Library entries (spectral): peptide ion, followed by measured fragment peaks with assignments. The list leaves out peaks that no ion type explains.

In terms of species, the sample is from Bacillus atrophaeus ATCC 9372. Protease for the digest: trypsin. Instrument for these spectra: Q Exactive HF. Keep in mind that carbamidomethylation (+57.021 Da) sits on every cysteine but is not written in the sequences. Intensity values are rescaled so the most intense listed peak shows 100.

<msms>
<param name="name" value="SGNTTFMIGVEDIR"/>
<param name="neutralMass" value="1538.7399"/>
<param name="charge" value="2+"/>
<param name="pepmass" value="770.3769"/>
<mzs>688.362 288.202 932.476 1079.544 801.441 175.119 120.081 1180.592 532.264 216.098</mzs>
<intensities>100 66 55 43 39 38 32 26 14 13</intensities>
<label>"y6" "y2" "y8" "y9" "y7" "y1" "immonium F" "y10" "y4" "internal NT"</label>
</msms>
Reliability: 99%

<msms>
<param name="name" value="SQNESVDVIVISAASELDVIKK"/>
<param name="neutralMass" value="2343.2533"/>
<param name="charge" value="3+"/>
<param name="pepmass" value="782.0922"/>
<mzs>216.097 1160.648 1273.737 1002.585 1372.800 1073.620 931.547 1485.877 199.071 427.254 201.123 244.093 313.114 229.118 401.200 328.185 487.357 275.207 842.353 213.159 185.164 388.290 1065.075 627.265 226.082 859.377</mzs>
<intensities>100 66 47 45 42 29 25 21 20 15 14 13 12 12 11 10 10 9 9 9 9 8 8 8 8 8</intensities>
<label>"b2" "y11" "y12" "y9" "y13" "y10" "y8" "y14" "b2-NH3" "internal VDVI" "internal IS" "internal NE" "b3-NH3" "internal LD" "internal SVDV" "internal DVI" "y4" "y2" "b8-NH3" "internal VI" "internal VI-CO" "y3" "y20^2+" "b6-H2O" "internal NE-H2O" "b8"</label>
</msms>
Reliability: 99%

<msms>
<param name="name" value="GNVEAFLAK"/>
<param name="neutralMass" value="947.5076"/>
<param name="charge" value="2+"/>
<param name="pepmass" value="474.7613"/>
<mzs>172.071 86.097 120.081 549.339 72.081 678.383 218.150 155.044 129.102 478.300 147.112 84.081 332.196 331.234 777.449 348.152 660.366 102.055 130.086 219.112 84.045 254.114 201.123 271.141 300.153 243.145 201.086 229.119 200.138</mzs>
<intensities>100 65 61 60 56 40 35 31 23 21 20 20 19 18 14 13 11 11 10 10 9 9 9 8 6 5 5 5 4</intensities>
<label>"b2" "immonium L/I" "immonium F" "y5" "immonium V" "y6" "y2" "b2-NH3" "y1-H2O" "y4" "y1" "immonium K-NH3" "internal AFL" "y3" "y7" "internal EAF" "y6-H2O" "immonium E" "y1-NH3" "internal AF" "immonium E-H2O" "b3-NH3" "y2-NH3" "b3" "internal VEA" "a3" "internal EA" "internal VE" "y2-H2O"</label>
</msms>
Reliability: 99%

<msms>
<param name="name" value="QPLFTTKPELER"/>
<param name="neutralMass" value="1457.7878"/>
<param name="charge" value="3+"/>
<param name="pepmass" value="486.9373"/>
<mzs>643.340 322.173 120.081 175.119 208.107 480.930 233.164 209.092 417.245 617.342 560.804 386.218 546.289 230.149 872.475 469.244 102.055 798.449 771.425 670.356 261.159 569.302 243.134 551.798 468.256 973.535 436.745 478.262 304.161</mzs>
<intensities>100 32 30 28 13 13 12 12 11 11 10 10 9 9 9 8 8 8 7 7 6 6 6 6 5 5 5 5 5</intensities>
<label>"y5" "y5^2+" "immonium F" "y1" "b2-H2O" "prec-H2O^3+" "internal LF-CO" "b2-NH3" "y3" "y10^2+" "y9^2+" "y6^2+" "y4" "internal TK" "y7" "b4-NH3" "immonium E" "b7-H2O" "y6" "b6-H2O" "internal LF" "b5-H2O" "internal EL" "y9-H2O^2+" "b4-H2O" "y8" "y7^2+" "y8-H2O^2+" "y2"</label>
</msms>
Reliability: 99%